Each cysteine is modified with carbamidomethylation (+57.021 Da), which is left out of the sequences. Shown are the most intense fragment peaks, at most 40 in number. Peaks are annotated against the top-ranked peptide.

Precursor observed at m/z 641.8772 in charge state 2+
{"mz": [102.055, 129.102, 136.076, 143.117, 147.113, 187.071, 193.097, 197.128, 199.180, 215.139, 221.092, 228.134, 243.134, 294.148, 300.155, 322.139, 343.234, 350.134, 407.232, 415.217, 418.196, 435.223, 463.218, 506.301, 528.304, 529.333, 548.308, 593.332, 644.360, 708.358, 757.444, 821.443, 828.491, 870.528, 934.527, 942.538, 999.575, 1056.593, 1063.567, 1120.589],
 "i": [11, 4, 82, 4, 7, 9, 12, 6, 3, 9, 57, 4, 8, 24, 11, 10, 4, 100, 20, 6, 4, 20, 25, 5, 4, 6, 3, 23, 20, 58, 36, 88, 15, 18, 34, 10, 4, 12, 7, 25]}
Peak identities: {"828.49": "y8", "942.54": "y9 +N", "528.30": "y10(2+) +I", "228.13": "b3 +AVG", "548.31": "y11-17(2+)", "143.12": "a2"}
Interpretation: AVGINPVSLASVR
Assignment confidence: probable
Calculated mass: 1281.7405 Da
Cleavages seen: 3 of 12
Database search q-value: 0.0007

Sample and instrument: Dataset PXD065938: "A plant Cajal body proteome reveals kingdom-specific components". This one is from Nicotiana benthamiana. The sample: material: leaf nuclear fractions and isolated Cajal bodies; extract: fluorescence-activated sorted nuclei and particles, crosslink reversed; method: label-free, Orbitrap Exploris 480, top20 HCD; pooled peak list. Digestion protease: trypsin. These are deconvoluted peaks, so an ion of higher charge, the precursor included, can appear at its 1+ m/z.